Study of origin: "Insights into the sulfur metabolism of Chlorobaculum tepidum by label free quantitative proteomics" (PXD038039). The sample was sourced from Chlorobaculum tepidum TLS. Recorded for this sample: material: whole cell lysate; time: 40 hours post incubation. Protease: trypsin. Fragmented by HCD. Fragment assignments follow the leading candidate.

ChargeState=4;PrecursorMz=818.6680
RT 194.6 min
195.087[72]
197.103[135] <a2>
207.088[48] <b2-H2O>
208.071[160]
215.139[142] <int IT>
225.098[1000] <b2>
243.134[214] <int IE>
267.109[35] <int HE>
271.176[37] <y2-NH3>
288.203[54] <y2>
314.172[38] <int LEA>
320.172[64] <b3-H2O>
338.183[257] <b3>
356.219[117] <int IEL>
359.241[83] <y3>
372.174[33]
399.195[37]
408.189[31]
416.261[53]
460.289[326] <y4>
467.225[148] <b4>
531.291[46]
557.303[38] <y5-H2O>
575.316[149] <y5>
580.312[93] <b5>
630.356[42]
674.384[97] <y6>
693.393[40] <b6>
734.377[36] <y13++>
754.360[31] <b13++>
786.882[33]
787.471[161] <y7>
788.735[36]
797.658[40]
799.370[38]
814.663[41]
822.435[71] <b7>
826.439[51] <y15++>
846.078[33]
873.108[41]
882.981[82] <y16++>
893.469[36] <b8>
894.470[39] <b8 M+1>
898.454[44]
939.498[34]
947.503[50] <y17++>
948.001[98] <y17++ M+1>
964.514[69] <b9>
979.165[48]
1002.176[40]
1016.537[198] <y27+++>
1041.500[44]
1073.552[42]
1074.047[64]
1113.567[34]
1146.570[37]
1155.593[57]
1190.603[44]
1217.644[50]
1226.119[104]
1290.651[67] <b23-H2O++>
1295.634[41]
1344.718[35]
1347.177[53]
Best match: SHIELLEAAYNHELAITQSINDLVDTALR with a sodium ion in place of a proton (+21.982 Da) (unlocalised), good, 90%
From protein: Ferritin (ftn, Q8KBP5)
Position in protein: 82-110
Protein's organism: Chlorobaculum tepidum
Measured neutral mass: 3270.643 Da